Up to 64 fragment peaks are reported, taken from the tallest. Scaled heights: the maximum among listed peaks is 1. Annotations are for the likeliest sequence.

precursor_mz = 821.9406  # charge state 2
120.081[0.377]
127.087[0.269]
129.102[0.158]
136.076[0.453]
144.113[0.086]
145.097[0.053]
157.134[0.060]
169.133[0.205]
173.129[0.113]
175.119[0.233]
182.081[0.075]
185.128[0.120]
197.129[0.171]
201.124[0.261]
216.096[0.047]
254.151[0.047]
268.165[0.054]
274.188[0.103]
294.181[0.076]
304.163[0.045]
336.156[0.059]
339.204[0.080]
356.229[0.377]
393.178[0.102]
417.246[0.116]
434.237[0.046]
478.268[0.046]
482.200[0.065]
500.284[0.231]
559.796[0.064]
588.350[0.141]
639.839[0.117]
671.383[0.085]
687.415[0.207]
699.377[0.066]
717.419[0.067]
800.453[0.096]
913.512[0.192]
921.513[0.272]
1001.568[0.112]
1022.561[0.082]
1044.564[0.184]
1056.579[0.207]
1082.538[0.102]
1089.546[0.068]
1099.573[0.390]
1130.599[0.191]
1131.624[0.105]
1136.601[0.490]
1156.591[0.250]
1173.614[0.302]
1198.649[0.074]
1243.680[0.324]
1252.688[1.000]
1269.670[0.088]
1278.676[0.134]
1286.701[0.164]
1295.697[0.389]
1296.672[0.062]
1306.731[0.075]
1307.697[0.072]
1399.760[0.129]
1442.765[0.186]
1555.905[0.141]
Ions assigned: 175.12: y1, 274.19: y2, 500.28: y4, 671.38: y5, 913.51: y7, 1099.57: y9, 1198.65: y10, 1295.70: y11, 1442.77: y12, 201.12: b2, 1278.68: y11-NH3, 639.84: y11-NH3++, 173.13: a2, 254.15: int. PVG, 120.08: imm. F
Sequence: SLFPVGELEK(carb)PEVR (0.90)
Formula: C74H119N19O23
Calculated mass: 1641.8726 Da
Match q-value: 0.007
Protein: tRNA-specific 2-thiouridylase MnmA (mnmA, Q9I0L2)
Organism: Pseudomonas aeruginosa
Order not shown by the fragments: S1-L2, G6-E7, L8-E9, P11-E12

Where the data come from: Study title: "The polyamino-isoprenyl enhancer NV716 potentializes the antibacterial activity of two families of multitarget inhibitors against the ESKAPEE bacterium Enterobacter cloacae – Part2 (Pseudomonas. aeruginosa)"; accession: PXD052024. Source organism: Pseudomonas aeruginosa BWHPSA046. The sample: strain: PAO1; material: total cell lysate; extract: streptavidin enrichment of desthiobiotin-clicked proteins. Proteins were proteolysed with trypsin. Data acquired on Q Exactive Plus. Fragments with a clear isotope pattern were recalculated as singly charged ions.